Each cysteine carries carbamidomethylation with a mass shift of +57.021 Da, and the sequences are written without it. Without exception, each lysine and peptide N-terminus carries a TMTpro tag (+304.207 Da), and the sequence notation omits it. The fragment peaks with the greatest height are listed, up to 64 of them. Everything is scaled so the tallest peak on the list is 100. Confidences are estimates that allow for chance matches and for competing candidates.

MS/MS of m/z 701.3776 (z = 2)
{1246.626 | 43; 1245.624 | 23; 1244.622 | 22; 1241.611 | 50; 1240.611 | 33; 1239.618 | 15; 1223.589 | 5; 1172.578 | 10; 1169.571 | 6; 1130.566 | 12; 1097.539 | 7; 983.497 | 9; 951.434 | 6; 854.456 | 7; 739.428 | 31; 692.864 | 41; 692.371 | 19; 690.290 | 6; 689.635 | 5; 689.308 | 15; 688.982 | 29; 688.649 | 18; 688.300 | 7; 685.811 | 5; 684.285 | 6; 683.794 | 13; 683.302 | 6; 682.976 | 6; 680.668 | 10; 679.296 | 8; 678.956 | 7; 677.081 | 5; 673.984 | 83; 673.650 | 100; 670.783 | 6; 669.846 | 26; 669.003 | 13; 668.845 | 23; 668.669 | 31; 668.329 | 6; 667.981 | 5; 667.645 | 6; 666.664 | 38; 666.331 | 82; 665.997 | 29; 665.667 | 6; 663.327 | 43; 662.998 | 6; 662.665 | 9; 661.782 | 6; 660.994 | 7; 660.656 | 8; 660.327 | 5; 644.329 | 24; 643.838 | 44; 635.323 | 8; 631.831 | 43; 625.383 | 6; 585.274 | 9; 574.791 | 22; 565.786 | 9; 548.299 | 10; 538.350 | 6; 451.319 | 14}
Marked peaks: 451.32 y1; 538.35 y2; 548.30 b2; 625.38 y3; 663.33 b3; 692.37 p-H2O++; 692.86 p-NH3++; 739.43 y4; 854.46 y5; 951.43 b6; 983.50 y6
Interpretation: NEDNSSK
Chance of being right: 99%
Other possibilities: none close
Theoretical neutral mass: 1400.7393 Da
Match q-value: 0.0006
Source protein: Single-strand telomeric DNA-binding protein GBP2, putative (PF3D7_1006800, Q8IJX3)
Location: 201-207
Taxon: Plasmodium falciparum

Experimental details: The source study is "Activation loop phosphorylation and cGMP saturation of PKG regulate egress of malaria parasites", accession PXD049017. Sample from Plasmodium falciparum 3D7. Conditions of this sample: strain: 3D7; material: schizonts; treatment: compound 2 for 2 h then washout for 15 min; extract: phosphopeptides (SMOAC TiO2 and Fe-NTA), high pH reversed-phase fraction; tmt mix: PKG-GFP control, pkg T695A and pkg T695E lines (rapamycin treated), 3 biological x 2 technical replicates; fraction: 4. Proteolytic enzyme: trypsin. Fragment spectra were generated by CID and measured on Orbitrap Eclipse.